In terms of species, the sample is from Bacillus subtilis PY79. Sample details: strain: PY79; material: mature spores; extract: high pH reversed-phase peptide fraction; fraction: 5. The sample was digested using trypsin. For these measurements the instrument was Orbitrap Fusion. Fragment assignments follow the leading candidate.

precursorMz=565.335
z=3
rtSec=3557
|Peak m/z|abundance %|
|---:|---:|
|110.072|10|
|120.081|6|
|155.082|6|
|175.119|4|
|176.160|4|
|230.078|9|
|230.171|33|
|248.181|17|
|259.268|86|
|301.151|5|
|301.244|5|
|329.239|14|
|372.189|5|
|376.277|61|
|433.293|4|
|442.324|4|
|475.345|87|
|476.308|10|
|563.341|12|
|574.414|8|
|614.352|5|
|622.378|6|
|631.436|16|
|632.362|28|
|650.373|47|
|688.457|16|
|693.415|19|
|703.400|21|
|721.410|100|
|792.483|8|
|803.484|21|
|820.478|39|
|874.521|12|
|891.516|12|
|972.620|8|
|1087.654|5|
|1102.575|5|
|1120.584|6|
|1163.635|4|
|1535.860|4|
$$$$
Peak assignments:
- y1, 376.28
- y2, 475.35
- y3, 574.41
- y4, 631.44
- y5, 688.46
- y6, 803.48
- y7, 874.52
- b1, 329.24
- b2, 476.31
- b3, 563.34
- b4, 650.37
- b5, 721.41
- b6, 820.48
- b7, 891.52
- b10, 1120.58
- b4-H2O, 632.36
- b5-H2O, 703.40
- b10-H2O, 1102.58
- a1, 301.24
- a4, 622.38
- a5, 693.42
- a6, 792.48
- int. N(deam)GG, 230.08
- immonium F, 120.08
- intact tag, 230.17
Interpretation: (tmt)-VFSSAVAN(deam)GGVVK(tmt)
Conf.: secure, 99%
PTMs: a TMT 6/10/11-plex tag on the N-terminus, deamidation on N8 and a TMT 6/10/11-plex tag on K13
Matched intensity: 78%
From protein: Aspartate--tRNA(Asp/Asn) ligase (aspS, O32038)
Location: 313-325
Precursor neutral mass: 1692.983 Da
Order taken from the database: none